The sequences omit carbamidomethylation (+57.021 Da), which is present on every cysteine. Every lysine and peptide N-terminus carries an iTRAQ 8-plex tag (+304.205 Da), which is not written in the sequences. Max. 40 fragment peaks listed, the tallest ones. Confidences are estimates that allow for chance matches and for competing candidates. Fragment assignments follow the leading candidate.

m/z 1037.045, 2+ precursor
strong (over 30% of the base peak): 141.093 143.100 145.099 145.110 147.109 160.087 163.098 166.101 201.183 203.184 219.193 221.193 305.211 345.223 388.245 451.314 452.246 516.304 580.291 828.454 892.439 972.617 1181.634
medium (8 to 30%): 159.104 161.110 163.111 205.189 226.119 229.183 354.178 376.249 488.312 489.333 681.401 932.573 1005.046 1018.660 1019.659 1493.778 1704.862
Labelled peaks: 451.314 (y1); 681.401 (y3); 1181.634 (y7); 1493.778 (y10); 452.246 (b1); 892.439 (b5); 516.304 (b2-64); 1005.046 (precursor-64^2); 305.211 (whole tag)
Candidate: M[Oxidation]QPTNPQQFTEK, 90%
Modifications: oxidation on M1; Calculated mass: 2072.0822 Da; Bonds covered: 5 of 11; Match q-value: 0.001; Taxon: Microcystis aeruginosa; Neutral mass: 2072.075 Da; Residues the ladder does not order: P3-N5, P6-F9, T10-E11

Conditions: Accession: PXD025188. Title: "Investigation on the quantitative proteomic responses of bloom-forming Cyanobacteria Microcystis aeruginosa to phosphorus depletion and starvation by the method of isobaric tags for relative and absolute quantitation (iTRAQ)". Organism of origin: Microcystis aeruginosa. Sample conditions: strain: FACHB-905; material: cells; medium: BG-11 with varied phosphorus; time: 7 days; mixed conditions: phosphorus 5.4 mg/L (2 replicates), 0.054 mg/L (3 replicates), 0 mg/L (3 replicates); fraction: SCX fraction 5. Proteolysis: trypsin. The peptide ions were fragmented by HCD; the mass spectrometer was Q Exactive HF.